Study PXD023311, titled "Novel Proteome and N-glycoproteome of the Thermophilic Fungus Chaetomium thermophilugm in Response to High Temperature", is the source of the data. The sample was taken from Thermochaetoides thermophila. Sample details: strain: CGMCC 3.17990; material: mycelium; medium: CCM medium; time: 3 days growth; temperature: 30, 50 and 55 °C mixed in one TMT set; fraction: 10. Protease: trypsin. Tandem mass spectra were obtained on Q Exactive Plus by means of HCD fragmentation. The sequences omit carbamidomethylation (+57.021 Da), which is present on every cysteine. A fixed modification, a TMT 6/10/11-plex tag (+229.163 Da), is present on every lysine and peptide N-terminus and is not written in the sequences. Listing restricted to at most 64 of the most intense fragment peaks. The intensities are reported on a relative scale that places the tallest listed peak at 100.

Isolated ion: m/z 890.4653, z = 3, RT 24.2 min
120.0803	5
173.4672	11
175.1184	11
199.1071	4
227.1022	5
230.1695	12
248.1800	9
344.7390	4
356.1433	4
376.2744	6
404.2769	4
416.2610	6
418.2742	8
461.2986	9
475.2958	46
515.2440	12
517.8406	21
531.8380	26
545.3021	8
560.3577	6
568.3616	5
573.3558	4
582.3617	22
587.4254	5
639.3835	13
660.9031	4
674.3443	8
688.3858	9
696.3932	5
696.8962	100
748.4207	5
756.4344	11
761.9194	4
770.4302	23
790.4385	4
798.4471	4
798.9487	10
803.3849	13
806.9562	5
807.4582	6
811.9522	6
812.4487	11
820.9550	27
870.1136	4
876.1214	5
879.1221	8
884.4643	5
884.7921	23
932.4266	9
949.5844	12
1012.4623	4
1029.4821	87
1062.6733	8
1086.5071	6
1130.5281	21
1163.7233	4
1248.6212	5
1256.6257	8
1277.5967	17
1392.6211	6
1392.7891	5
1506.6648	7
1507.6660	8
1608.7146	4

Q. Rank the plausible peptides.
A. KTFNITNDFTPEEEEQIR 99%

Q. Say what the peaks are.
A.
- 175.1184: y1
- 416.2610: y3
- 545.3021: y4
- 674.3443: y5
- 803.3849: y6
- 932.4266: y7
- 1029.4821: y8
- 515.2440: y8²⁺
- 1130.5281: y9
- 1277.5967: y10
- 1392.6211: y11
- 1506.6648: y12
- 587.4254: b1
- 344.7390: b2²⁺
- 418.2742: b3²⁺
- 949.5844: b4
- 475.2958: b4²⁺
- 1062.6733: b5
- 531.8380: b5²⁺
- 1163.7233: b6
- 582.3617: b6²⁺
- 639.3835: b7²⁺
- 1392.7891: b8
- 696.8962: b8²⁺
- 770.4302: b9²⁺
- 820.9550: b10²⁺
- 1012.4623: y8-NH3
- 573.3558: b6-H2O²⁺
- 688.3858: b8-NH3²⁺
- 761.9194: b9-NH3²⁺
- 811.9522: b10-H2O²⁺
- 884.4643: precursor-H2O³⁺
- 884.7921: precursor-NH3³⁺
- 199.1071: int. TP
- 227.1022: int. PE
- 356.1433: int. PEE
- 120.0803: imm. F
- 230.1695: cleaved tag
- 812.4487: b10-H2O²⁺ 13C
- 1507.6660: y12 13C

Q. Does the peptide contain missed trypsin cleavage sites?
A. 1, on the C-terminal side of K1.

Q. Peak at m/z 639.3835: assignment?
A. The m/z 639.3835 peak is b7²⁺, meaning the first 7 residues (KTFNITN), charge 2+.

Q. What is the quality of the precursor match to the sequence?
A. Calc. m/z 890.4656, error -0.3 ppm.

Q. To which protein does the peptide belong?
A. E3 ubiquitin ligase complex SCF subunit (CTHT_0027110, G0S6W5, Chaetomium thermophilum), residues 142 to 159.